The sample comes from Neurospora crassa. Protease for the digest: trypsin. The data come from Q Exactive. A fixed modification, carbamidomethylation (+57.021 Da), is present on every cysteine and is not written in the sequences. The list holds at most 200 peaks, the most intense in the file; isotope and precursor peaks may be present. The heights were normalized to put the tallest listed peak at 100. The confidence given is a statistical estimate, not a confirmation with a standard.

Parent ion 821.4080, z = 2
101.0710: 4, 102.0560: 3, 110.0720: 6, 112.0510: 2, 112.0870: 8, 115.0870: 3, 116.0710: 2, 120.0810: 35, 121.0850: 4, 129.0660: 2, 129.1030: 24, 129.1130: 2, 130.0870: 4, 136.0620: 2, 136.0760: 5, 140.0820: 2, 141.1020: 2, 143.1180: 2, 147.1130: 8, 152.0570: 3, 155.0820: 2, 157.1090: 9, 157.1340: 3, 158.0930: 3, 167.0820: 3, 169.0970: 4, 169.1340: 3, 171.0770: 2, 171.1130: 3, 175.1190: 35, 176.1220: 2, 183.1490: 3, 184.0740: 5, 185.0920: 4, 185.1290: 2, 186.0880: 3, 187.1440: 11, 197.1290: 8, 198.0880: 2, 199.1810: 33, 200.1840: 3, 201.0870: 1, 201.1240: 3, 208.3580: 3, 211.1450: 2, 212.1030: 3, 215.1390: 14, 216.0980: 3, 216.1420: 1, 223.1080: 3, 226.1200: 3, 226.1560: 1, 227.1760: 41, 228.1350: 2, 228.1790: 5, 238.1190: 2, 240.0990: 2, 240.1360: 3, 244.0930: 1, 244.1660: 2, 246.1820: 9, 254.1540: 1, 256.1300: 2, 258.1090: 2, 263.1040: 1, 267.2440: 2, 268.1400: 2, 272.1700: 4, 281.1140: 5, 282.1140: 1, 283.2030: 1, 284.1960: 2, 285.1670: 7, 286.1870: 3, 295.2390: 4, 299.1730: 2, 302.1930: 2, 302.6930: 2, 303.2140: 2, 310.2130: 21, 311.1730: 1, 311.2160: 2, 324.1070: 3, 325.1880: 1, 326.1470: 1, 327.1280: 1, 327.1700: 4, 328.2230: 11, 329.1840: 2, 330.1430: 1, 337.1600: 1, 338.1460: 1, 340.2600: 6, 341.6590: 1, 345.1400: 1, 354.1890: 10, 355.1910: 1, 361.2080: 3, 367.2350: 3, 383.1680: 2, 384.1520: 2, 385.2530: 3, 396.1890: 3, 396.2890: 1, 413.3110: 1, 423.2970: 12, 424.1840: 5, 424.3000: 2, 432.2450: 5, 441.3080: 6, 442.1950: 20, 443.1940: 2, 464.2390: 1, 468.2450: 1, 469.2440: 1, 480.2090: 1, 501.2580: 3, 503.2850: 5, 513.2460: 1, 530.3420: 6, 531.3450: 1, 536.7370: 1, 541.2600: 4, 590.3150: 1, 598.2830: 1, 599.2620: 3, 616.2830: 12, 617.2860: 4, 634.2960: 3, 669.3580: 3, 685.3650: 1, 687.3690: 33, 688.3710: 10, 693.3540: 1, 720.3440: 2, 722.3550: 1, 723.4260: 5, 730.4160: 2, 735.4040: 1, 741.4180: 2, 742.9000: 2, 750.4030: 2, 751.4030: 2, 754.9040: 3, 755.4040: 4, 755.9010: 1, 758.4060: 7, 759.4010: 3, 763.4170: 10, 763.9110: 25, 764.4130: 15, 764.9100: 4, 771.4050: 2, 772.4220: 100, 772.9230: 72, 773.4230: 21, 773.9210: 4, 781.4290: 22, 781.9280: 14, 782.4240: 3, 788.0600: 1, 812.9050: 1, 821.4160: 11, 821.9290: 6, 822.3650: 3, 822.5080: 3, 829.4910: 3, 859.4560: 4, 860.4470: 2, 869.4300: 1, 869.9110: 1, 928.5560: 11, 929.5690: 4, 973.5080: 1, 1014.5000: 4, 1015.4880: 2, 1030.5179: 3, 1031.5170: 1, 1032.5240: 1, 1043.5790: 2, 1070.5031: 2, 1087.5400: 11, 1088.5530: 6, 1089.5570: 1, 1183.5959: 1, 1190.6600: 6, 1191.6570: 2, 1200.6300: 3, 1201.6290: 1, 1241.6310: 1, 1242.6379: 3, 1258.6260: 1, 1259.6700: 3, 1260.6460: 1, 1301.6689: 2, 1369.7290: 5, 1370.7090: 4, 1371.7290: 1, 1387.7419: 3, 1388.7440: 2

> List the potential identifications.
{"RQS[Phospho]FDVVAEQVKR": "99%"}

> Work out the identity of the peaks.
[(101.0710, "immonium Q"), (102.0560, "immonium E"), (112.0870, "immonium R-NH3"), (120.0810, "immonium F"), (121.0850, "immonium F isotope"), (129.1130, "a1"), (157.1090, "y1-H2O"), (158.0930, "y1-NH3"), (175.1190, "y1"), (176.1220, "y1 isotope"), (268.1400, "b2-NH3"), (285.1670, "b2"), (286.1870, "y2-NH3"), (303.2140, "y2"), (354.1890, "b3-H3PO4"), (355.1910, "b3-H3PO4 isotope"), (385.2530, "y3-NH3"), (501.2580, "b4-H3PO4"), (530.3420, "y4"), (531.3450, "y4 isotope"), (616.2830, "b5-H3PO4"), (617.2860, "b5-H3PO4 isotope"), (685.3650, "b12-H3PO4(2+)"), (730.4160, "y6"), (772.4220, "precursor-H3PO4(2+)"), (772.9230, "precursor-H3PO4(2+) isotope"), (773.4230, "precursor-H3PO4(2+) 2nd isotope"), (773.9210, "precursor-H3PO4(2+) 3rd isotope"), (812.9050, "precursor-NH3(2+)"), (829.4910, "y7"), (928.5560, "y8"), (1014.5000, "b9-H3PO4"), (1043.5790, "y9"), (1190.6600, "y10"), (1191.6570, "y10 isotope"), (1241.6310, "b11-H3PO4"), (1259.6700, "y11-H3PO4"), (1369.7290, "b12-H3PO4"), (1387.7419, "y12-H3PO4"), (1388.7440, "y12-H3PO4 isotope")]

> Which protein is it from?
Transmembrane protein UsgS (NCU02360, Q7S4W6), residues 10 to 22.